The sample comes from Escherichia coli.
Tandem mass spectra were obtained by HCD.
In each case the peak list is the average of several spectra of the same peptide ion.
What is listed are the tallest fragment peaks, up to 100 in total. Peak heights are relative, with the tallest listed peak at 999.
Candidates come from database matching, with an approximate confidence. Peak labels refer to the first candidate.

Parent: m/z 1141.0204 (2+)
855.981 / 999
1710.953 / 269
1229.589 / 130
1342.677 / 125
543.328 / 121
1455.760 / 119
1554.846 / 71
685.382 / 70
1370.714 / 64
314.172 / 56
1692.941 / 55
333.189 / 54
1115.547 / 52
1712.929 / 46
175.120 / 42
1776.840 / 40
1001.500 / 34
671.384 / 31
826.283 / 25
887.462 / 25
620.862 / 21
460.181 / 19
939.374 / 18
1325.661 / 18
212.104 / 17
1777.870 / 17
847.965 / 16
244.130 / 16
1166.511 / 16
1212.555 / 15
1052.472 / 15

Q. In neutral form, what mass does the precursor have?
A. Evaluating 2 × (m/z − 1.00728) gives 2280.026 Da.

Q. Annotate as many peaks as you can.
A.
175.120: y1
333.189: y3
543.328: y5
671.384: y6
887.462: y8
1001.500: y9
1115.547: y10
1229.589: y11
1342.677: y12
1455.760: y13
1554.846: y14
1776.840: y15
826.283: b7
939.374: b8
1166.511: b10
1212.555: y11-NH3
1325.661: y12-NH3
1777.870: y15 iso1

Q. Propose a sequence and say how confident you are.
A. FDGNAC[+119.0041]VLLNNNSEQPIGTR
ID confidence: 0.99

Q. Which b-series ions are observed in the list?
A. b7, b8 and b10.